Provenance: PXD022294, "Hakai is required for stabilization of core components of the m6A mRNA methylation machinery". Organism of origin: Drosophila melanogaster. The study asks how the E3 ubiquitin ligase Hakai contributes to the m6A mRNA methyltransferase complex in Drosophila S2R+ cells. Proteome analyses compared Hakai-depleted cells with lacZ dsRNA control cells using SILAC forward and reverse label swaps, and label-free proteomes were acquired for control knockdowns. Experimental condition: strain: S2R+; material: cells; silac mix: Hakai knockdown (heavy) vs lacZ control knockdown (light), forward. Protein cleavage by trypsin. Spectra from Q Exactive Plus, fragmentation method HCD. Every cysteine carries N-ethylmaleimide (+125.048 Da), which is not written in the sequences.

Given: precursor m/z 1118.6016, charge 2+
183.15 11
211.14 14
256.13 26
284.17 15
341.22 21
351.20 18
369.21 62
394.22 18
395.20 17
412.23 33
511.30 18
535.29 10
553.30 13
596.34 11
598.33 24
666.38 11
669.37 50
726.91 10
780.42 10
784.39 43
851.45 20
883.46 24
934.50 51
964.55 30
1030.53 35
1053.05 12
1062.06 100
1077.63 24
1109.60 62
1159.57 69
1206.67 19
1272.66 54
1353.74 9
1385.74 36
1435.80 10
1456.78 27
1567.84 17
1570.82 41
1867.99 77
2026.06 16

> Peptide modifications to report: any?
Yes, modified as follows: a heavy SILAC label on K21.

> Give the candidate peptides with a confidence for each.
IPGTPSLNALIEFVDASVQEK[Label:13C(6)15N(2)]
Confidence: 0.99

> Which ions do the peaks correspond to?
y20++ (1062.06), y17 (1867.99), y10 (1159.57), b4 (369.21), precursor-H2O++ (1109.60), y11 (1272.66), y17++ (934.50), y6 (669.37), y7 (784.39), y14 (1570.82), y12 (1385.74), y9 (1030.53), y3 (412.23), b10 (964.55), y13 (1456.78), PGT internal (256.13), y5 (598.33), y8 (883.46), b11 (1077.63), a4 (341.22), b12 (1206.67), b4-H2O (351.20), y4 (511.30), y3-H2O (394.22), y3-NH3 (395.20), b15 (1567.84), y19 (2026.06), y2 (284.17), b2 (211.14), b6 (553.30), y20-H2O++ (1053.05), b7 (666.38), PSLNAL internal (596.34), a2 (183.15), b6-H2O (535.29), b8 (780.42), b13 (1353.74)

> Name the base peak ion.
You are looking at y20++ at m/z 1062.06, which corresponds to the last 20 residues (PGTPSLNALIEFVDASVQEK), charge 2+.

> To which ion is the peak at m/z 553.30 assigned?
m/z 553.30, ion b6, the first 6 residues (IPGTPS), charge 1+.